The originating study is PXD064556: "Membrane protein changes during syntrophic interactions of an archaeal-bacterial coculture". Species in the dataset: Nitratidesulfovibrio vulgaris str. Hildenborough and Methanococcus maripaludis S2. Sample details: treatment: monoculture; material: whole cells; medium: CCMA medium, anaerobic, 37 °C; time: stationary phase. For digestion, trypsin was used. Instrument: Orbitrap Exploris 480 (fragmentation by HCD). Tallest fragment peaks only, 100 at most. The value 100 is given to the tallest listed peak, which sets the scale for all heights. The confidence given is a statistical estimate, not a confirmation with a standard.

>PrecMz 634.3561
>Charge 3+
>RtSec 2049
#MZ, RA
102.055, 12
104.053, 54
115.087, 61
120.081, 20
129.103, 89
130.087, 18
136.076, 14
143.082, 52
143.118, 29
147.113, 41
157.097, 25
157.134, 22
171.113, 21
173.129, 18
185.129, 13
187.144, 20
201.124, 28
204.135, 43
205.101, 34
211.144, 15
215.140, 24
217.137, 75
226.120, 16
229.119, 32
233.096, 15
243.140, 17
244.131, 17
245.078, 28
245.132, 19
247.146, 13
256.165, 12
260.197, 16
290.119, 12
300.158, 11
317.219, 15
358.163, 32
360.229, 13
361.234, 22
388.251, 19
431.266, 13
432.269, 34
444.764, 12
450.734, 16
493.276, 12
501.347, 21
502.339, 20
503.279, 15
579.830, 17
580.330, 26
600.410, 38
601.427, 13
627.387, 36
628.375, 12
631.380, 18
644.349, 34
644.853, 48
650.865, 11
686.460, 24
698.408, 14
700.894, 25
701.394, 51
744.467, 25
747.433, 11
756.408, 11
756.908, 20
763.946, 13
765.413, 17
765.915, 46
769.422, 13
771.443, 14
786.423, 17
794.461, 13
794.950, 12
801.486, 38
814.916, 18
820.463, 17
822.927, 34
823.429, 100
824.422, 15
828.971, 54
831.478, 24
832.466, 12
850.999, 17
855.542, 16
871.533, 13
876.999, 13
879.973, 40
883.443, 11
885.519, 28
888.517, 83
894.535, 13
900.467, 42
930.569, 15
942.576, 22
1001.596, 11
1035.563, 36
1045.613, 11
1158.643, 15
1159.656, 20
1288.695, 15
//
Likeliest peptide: MLDKLGQNLSDALNKLK [0.99]
Mods: none
Chemical formula: C82H145N23O26S
Explained intensity: 30%
Bond coverage: 12 of 16
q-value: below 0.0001
Protein match: Signal recognition particle 54 kDa protein (srp54, Q6LX03)
Location: 1-17
Organism: Methanococcus maripaludis
Neutral mass: 1900.046 Da
Order taken from the database: K4-L5, G6-Q7, A12-L13, N14-K15
Annotated peaks:
mz,ion
104.05,immonium M
129.10,y1-H2O
130.09,y1-NH3
147.11,y1
217.14,a2
245.13,b2
260.20,y2
300.16,int. DAL
444.76,y8^2
450.73,b8^2
502.34,y4
650.87,y12^2
686.46,y6
698.41,y13-H2O^2
771.44,y14^2
786.42,b7
801.49,y7
820.46,y15-NH3^2
828.97,y15^2
877.00,y16-NH3^2
883.44,b8-NH3
885.52,y16^2
888.52,y8
900.47,b8
1001.60,y9
Another precursor seems to contribute: AALDELENNSVLKDALGK, 3+, precursor 634.01. Ions: b2 143.08, y2 204.14, b3 256.17, y3 317.22, y6 631.38, y7 744.47, y9 930.57